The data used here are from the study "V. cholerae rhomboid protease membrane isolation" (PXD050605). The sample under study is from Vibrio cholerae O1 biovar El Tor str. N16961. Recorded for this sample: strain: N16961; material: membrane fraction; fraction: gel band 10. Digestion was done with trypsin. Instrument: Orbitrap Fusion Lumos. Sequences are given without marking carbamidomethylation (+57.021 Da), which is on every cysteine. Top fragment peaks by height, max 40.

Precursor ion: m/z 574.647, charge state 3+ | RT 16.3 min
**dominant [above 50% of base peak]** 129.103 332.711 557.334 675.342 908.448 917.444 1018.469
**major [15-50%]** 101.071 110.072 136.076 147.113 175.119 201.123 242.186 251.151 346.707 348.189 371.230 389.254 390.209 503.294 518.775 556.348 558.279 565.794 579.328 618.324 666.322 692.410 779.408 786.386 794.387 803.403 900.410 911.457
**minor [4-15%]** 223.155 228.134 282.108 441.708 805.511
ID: HLKAEIINQGDINTR (prob. 99%)
Formula: C73H124N24O24
Calculated mass: 1720.9220 Da
Share of listed intensity explained: 42%
Backbone bonds with an ion: 10 of 14
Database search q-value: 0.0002
Protein's organism: Vibrio cholerae
Neutral mass: 1720.919 Da
Residues whose order the peaks leave open: H1-L2, K3-E5, N13-T14
Fragment annotation: {"y1+ +R": 175.119, "y3+ +NT": 390.209, "y4+ +I": 503.294, "y5+ +D": 618.324, "y6+ +G": 675.342, "y7+ +Q": 803.403, "y8+ +N": 917.444, "b2+ +HL": 251.151, "b5+ +KAE": 579.328, "b6+ +I": 692.410, "b6++": 346.707, "y8-NH3+": 900.410, "a2+": 223.155, "internal IN": 228.134, "internal LK": 242.186, "imm Q": 101.071, "imm H": 110.072}